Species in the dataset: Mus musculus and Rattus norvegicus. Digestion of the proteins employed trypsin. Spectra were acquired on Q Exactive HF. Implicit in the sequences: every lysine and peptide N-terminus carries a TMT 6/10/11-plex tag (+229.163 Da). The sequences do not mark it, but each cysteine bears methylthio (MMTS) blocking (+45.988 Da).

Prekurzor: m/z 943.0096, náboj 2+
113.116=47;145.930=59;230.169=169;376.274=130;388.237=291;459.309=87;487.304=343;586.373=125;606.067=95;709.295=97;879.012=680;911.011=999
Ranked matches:
1. GTVVVLNM[Oxidation]M[Oxidation]ESSK (confidence 0.90)
Monoisotopic mass: 1884.0102 Da
Bond coverage: 4 of 12
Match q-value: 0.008
Residues the ladder does not order: G1-T2, V5-S12
Fragment assignments: 230.169 cleaved tag; 376.274 y1; 388.237 b2; 459.309 a3; 487.304 b3; 586.373 b4; 911.011 prec-64^2